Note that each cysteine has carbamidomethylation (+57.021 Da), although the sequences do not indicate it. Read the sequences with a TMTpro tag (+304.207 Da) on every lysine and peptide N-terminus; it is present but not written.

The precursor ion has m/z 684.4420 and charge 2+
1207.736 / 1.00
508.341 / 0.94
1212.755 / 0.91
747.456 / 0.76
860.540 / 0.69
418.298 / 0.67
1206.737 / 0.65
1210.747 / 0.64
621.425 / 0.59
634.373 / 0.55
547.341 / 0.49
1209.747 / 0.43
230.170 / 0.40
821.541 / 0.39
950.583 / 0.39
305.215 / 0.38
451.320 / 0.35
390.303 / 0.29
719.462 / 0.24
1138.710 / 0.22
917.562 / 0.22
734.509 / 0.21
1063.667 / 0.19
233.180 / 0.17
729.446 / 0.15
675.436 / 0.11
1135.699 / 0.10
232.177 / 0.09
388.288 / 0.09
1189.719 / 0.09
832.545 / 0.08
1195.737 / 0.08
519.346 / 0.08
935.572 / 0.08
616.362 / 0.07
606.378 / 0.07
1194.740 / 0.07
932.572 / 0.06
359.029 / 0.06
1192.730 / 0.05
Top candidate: LESLLGK
Estimated confidence: 0.30
Next best: LESLIGK (confidence 0.30); LESILGK (confidence 0.30)
Observed mass: 1366.869 Da
Peak identities, assuming the first: 305.215 [whole tag]; 390.303 [a1]; 418.298 [b1]; 451.320 [y1]; 508.341 [y2]; 519.346 [a2]; 547.341 [b2]; 606.378 [a3]; 616.362 [b3-H2O]; 621.425 [y3]; 634.373 [b3]; 675.436 [parent-H2O++]; 719.462 [a4]; 729.446 [b4-H2O]; 734.509 [y4]; 747.456 [b4]; 821.541 [y5]; 832.545 [a5]; 860.540 [b5]; 917.562 [b6]; 932.572 [y6-H2O]; 950.583 [y6]

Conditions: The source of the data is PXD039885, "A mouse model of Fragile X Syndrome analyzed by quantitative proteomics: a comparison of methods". The sample was sourced from Mus musculus. The study compares seven quantitative proteomics strategies (label-free DDA, BoxCar, DIA, and several TMTpro methods including MS2, SPS-MS3, real-time search and complementary ion quantification) on cerebellum from wild type and Fmr1 knockout mice, a model of Fragile X Syndrome. Four biological replicates per genotype, each pooled from three mice, were prepared. In TMT runs all samples of both genotypes are multiplexed in one run. Conditions of this sample: material: cerebellum; tmt mix: wild type and Fmr1 knockout. Digest: trypsin. Recorded with HCD fragmentation (instrument: Orbitrap Eclipse).